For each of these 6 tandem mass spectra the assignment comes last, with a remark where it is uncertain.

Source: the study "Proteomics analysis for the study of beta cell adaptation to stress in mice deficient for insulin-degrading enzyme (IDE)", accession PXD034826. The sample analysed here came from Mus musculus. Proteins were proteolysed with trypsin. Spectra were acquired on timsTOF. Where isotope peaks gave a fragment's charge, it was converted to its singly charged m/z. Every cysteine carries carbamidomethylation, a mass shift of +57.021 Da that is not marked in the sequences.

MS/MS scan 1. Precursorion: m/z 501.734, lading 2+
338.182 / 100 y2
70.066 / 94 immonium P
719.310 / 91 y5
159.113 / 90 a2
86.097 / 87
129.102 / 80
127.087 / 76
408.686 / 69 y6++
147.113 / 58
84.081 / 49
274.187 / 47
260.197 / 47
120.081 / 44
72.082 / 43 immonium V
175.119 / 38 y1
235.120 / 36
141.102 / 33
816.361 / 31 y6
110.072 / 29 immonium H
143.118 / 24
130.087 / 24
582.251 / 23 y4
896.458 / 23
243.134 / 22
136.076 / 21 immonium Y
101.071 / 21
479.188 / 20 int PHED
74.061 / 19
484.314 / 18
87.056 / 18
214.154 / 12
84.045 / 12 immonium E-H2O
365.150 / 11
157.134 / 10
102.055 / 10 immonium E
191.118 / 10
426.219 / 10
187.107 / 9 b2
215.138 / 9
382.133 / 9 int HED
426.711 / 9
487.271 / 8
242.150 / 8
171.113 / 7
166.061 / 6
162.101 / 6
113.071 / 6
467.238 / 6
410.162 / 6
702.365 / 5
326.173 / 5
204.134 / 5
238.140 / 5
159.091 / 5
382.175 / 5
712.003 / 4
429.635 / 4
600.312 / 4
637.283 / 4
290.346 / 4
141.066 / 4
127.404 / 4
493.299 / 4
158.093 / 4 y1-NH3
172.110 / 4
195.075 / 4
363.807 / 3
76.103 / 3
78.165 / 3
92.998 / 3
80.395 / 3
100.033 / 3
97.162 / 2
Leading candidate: SVPHEDYR, probability 60% / other, probability 40%

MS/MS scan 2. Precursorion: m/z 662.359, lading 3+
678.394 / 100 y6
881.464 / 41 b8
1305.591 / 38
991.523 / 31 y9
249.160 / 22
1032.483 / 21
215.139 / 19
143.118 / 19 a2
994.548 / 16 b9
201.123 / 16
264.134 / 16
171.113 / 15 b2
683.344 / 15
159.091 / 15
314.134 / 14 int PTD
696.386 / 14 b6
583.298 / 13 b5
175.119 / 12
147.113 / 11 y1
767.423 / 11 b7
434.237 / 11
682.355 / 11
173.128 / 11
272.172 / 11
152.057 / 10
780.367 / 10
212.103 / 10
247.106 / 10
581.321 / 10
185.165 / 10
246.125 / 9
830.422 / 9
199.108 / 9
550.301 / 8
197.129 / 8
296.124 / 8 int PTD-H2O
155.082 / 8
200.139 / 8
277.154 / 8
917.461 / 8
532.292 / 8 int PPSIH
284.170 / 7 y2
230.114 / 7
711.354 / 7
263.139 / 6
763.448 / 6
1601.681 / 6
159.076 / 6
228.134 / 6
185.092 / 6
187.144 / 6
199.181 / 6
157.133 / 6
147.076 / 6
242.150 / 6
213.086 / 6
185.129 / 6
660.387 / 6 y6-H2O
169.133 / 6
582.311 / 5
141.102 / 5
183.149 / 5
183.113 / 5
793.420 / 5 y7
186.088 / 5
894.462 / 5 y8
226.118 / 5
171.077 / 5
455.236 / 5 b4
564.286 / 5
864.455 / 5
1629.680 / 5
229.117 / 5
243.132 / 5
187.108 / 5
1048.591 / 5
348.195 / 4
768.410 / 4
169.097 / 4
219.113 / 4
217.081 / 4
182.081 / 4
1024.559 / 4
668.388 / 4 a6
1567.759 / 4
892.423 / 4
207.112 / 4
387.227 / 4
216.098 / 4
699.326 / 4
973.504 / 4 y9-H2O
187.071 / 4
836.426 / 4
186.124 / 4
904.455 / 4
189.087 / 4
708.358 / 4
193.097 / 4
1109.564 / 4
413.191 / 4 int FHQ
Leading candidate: AVFHQLANLPTDPPSIHK, probability 99%
Source protein: Protein HID1 (Hid1, Q8R1F6)
Location: 559-576
Taxon: Mus musculus

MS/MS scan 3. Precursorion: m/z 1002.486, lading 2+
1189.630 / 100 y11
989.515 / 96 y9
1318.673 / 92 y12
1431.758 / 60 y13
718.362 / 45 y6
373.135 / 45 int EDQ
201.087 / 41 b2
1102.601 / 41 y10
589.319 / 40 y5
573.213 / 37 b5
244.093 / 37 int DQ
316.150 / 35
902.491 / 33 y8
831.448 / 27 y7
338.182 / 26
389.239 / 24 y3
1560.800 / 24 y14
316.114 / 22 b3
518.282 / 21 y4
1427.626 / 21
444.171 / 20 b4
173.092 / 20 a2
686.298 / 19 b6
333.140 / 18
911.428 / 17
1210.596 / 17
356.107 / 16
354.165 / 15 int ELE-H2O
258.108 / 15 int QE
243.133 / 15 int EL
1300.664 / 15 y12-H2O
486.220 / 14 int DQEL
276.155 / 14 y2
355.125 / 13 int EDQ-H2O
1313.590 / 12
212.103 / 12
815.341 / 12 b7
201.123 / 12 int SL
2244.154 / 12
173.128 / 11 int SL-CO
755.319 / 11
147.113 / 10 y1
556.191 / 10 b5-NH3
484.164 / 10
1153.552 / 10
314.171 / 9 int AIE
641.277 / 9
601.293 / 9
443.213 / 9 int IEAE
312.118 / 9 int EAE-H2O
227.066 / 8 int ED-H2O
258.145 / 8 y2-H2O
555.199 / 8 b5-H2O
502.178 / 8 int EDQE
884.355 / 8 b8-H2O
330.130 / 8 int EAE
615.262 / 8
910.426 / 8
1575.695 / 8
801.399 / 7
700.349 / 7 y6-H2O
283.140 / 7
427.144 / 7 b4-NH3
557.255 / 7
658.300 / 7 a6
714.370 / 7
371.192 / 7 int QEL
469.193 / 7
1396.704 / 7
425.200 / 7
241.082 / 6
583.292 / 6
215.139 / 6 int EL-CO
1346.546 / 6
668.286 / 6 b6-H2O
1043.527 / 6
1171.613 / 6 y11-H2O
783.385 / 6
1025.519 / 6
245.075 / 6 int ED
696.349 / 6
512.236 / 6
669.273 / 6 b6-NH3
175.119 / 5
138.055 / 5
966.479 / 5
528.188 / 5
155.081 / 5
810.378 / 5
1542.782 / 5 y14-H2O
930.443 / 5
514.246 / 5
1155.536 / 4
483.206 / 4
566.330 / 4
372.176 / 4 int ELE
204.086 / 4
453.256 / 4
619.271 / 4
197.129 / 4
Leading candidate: AEDQELESLSAIEAELEK, probability 99%
Source protein: Chromogranin-A (Chga, P26339)
Location: 435-452
Taxon: Mus musculus

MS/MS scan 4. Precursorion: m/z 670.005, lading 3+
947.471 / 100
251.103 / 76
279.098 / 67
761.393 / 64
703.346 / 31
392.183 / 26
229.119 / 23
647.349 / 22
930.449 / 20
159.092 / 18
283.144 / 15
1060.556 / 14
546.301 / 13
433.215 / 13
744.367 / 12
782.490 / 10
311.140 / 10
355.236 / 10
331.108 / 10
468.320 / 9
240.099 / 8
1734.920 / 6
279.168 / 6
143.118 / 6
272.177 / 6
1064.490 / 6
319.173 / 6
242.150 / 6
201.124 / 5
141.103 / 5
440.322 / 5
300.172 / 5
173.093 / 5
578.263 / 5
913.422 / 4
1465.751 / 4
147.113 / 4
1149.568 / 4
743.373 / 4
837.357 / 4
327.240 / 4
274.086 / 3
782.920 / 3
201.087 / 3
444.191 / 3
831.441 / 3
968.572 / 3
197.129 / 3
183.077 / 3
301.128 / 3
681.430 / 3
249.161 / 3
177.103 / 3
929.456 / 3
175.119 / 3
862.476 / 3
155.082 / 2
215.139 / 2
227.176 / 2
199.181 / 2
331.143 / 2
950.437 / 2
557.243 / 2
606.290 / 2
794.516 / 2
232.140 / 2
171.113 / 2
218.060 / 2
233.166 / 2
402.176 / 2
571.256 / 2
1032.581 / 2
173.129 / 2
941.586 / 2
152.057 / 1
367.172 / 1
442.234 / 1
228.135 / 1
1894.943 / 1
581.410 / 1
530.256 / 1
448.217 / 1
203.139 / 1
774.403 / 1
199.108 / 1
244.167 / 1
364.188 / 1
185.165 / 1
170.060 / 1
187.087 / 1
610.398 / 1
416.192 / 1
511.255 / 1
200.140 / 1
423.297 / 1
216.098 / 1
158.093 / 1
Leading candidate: unassigned

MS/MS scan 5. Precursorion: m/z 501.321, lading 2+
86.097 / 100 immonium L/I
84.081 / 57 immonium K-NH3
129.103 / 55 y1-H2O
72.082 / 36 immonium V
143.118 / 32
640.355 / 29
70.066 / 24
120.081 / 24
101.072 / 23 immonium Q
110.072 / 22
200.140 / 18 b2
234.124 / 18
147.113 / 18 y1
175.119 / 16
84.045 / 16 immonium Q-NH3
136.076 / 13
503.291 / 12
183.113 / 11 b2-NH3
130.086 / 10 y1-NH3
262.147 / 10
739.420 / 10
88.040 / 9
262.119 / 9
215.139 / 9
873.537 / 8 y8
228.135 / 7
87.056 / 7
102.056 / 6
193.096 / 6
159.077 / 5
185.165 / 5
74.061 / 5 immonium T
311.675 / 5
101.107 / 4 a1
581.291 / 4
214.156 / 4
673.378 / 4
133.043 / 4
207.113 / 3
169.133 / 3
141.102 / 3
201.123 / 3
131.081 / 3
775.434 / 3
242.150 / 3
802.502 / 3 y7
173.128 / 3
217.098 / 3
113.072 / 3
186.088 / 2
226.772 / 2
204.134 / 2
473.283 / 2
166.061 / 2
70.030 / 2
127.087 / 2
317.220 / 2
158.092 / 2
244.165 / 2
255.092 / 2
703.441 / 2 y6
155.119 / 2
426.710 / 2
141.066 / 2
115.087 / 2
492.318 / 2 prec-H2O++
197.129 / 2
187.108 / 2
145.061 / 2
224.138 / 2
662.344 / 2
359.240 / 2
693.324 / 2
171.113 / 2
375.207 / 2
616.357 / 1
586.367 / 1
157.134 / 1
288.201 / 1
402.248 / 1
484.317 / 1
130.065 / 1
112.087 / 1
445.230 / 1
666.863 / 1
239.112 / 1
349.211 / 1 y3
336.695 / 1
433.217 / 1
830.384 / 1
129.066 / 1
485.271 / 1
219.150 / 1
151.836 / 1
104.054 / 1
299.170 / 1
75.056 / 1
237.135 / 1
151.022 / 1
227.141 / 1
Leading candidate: KAVIQLTTK, probability 40% / other, probability 60%

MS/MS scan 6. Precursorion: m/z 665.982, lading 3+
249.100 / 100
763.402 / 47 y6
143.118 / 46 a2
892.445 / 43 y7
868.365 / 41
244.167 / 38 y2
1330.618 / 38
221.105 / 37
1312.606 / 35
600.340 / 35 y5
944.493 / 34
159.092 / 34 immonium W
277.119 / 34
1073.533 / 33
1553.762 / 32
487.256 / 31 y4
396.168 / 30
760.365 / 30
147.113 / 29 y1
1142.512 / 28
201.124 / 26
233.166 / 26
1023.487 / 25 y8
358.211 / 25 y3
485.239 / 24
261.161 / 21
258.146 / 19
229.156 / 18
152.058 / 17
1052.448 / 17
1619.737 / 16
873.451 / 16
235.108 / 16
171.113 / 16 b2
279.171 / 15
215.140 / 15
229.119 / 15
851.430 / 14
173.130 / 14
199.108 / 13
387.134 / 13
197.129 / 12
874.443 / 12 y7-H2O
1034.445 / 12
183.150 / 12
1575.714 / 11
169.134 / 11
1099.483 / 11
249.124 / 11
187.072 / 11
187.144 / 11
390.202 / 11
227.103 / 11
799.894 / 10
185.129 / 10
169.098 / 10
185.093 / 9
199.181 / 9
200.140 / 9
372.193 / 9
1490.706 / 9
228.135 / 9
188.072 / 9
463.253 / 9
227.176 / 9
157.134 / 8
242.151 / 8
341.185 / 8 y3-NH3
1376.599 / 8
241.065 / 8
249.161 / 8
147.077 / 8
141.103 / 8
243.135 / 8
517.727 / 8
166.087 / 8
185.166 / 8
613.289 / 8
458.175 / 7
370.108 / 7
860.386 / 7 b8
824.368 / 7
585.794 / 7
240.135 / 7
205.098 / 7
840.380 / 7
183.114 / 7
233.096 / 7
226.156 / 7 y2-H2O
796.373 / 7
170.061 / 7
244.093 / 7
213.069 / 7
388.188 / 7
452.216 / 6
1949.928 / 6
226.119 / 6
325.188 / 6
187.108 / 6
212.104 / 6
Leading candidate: GITWGEDTLMEYLENPK, probability 99%
Source protein: Cytochrome c, somatic (Cycs, P62897)
Location: 57-73
Taxon: Mus musculus